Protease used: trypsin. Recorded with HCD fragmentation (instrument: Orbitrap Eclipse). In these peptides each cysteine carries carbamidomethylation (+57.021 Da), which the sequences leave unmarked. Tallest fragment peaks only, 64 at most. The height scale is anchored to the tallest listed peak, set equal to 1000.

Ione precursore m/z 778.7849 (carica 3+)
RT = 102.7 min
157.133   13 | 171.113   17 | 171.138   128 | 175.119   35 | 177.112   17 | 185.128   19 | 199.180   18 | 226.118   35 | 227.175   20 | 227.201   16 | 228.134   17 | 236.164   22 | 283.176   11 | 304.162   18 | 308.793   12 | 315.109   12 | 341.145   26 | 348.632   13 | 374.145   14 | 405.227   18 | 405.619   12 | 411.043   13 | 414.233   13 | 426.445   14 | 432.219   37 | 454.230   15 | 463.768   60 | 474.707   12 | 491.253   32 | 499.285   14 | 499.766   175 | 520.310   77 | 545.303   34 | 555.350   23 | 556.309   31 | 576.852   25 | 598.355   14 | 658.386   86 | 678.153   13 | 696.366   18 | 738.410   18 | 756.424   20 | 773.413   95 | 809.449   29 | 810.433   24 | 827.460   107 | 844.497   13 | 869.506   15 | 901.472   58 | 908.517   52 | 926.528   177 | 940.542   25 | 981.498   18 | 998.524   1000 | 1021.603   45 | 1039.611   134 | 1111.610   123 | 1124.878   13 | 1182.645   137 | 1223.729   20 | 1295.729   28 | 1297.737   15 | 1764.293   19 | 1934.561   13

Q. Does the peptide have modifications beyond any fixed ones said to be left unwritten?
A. The answer is no.

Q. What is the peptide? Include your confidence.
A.
* VAGTNLLSAVLIALPQDLLQER [0.99]

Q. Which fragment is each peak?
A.
- 157.13: int. IA-CO
- 171.11: b2
- 175.12: y1
- 185.13: int. IA
- 199.18: int. LL-CO
- 226.12: int. PQ
- 227.18: int. LL
- 228.13: b3
- 304.16: y2
- 341.15: int. PQD
- 432.22: y3
- 454.23: int. LPQD
- 491.25: y8-NH3++
- 499.77: y8++
- 545.30: y4
- 556.31: b6
- 658.39: y5
- 738.41: b8-H2O
- 756.42: b8
- 773.41: y6
- 809.45: b9-H2O
- 810.43: b9-NH3
- 827.46: b9
- 901.47: y7
- 908.52: b10-H2O
- 926.53: b10
- 981.50: y8-NH3
- 998.52: y8
- 1021.60: b11-H2O
- 1039.61: b11
- 1111.61: y9
- 1182.65: y10
- 1223.73: b13
- 1295.73: y11

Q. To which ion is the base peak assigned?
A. The peak at m/z 998.524 is the ion y8, which here means the last 8 residues (PQDLLQER), charge 1+.